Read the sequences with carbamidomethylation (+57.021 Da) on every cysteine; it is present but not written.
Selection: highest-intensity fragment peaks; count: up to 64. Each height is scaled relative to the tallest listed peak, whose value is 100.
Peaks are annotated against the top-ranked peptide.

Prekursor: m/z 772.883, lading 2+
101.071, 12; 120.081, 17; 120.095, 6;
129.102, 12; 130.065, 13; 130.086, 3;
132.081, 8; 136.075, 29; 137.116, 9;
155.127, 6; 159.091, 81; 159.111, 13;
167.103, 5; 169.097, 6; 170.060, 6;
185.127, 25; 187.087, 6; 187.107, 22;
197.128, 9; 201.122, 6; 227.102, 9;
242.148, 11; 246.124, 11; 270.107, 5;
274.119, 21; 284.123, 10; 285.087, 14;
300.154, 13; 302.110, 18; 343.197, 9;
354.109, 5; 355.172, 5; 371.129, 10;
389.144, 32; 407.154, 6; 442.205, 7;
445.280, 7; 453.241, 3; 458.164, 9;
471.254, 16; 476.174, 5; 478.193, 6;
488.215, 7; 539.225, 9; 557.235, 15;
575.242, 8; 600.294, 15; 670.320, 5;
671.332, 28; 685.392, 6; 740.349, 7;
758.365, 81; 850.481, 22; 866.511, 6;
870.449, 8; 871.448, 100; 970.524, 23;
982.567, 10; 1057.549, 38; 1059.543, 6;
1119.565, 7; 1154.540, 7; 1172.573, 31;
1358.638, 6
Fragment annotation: 185.127 -> y1 +R[Label:13C(6)15N(4)], 242.148 -> y2 +G, 343.197 -> y3 +T, 471.254 -> y4 +Q, 600.294 -> y5 +E, 671.332 -> y6 +A, 758.365 -> y7 +S, 871.448 -> y8 +L, 970.524 -> y9 +V, 1057.549 -> y10 +S, 1172.573 -> y11 +D, 1358.638 -> y12 +W, 187.107 -> b2 +VS, 488.215 -> b4 +WD, 575.242 -> b5 +S, 453.241 -> y4-18, 740.349 -> y7-18, 169.097 -> b2-18, 355.172 -> b3-18, 557.235 -> b5-18, 159.111 -> a2, 201.122 -> int LS, 246.124 -> int SW-28, 274.119 -> int SW, 389.144 -> int SWD, 476.174 -> int SWDS, 101.071 -> immonium Q, 159.091 -> immonium W
Putative peptide: VSWDSVLSAEQTGR[Label:13C(6)15N(4)]
Estimated probability: 99%
PTMs: a heavy SILAC label on R14
Formula: C59[13C]6H103N15[15N]4O24
Theoretical neutral mass: 1543.7506 Da
Bond coverage: 12 of 13
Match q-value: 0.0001
Protein match: Nucleolar MIF4G domain-containing protein 1 (NOM1, Q5C9Z4)
Protein positions: 595-608
Neutral mass: 1543.751 Da
Stretches of unproven order: V1-S2

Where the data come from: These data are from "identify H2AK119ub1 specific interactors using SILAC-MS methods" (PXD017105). This sample is of Homo sapiens origin. Conditions of this sample: strain: HEK293T; material: nuclear extract pull-down; extract: mononucleosome pull-down, in-gel digest; bait: H2AK119ub1 mononucleosome and unmodified H2A mononucleosome mixed. Digestion was done with trypsin. Mass spectrometer Q Exactive, fragmentation HCD.